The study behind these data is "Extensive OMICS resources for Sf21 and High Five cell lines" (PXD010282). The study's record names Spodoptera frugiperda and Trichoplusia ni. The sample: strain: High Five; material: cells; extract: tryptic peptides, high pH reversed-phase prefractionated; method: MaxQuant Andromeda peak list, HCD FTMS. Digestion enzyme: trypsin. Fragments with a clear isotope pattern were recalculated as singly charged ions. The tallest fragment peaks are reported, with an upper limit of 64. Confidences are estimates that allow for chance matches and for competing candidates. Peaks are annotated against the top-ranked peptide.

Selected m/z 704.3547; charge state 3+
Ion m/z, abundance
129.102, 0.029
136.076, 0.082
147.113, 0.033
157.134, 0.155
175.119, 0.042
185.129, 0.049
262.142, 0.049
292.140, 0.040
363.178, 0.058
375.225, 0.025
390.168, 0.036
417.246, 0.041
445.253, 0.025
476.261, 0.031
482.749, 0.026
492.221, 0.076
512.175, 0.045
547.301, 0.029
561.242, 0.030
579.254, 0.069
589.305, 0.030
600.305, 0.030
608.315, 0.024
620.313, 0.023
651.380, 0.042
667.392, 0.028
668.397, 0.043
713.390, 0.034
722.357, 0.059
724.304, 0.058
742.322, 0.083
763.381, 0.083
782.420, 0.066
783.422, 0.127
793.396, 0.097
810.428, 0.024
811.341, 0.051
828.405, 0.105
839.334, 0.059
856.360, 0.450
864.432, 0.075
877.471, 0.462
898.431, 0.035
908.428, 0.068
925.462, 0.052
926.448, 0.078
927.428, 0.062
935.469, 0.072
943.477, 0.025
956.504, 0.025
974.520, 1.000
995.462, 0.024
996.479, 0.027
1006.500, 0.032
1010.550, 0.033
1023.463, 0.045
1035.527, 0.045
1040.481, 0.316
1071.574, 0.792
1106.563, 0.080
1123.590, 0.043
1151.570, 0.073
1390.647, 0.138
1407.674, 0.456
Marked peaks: 129.102 y1-H2O; 136.076 imm. Y; 147.113 y1; 157.134 a2; 185.129 b2; 262.142 y2; 292.140 PGH internal; 363.178 PGHA internal; 375.225 y3; 390.168 PEY internal; 476.261 b5; 492.221 PGHAE internal; 547.301 b6; 579.254 PGHAES internal; 600.305 PPEYL internal; 651.380 y5; 713.390 PPEYLL internal; 763.381 b8; 877.471 y7; 908.428 b9-H2O; 925.462 b17^2; 926.448 b9; 956.504 y8-H2O; 974.520 y8; 1023.463 b10-NH3; 1040.481 b10; 1071.574 y9
Possible identities:
* ALPGHAESYNPPPEYLLDK | confident
Modified residues: none | Chemical formula: C97H143N23O30 | Theoretical neutral mass: 2110.0371 Da | Explained intensity: 58% | Backbone bonds with an ion: 12 of 18 | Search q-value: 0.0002 | Neutral mass: 2110.042 Da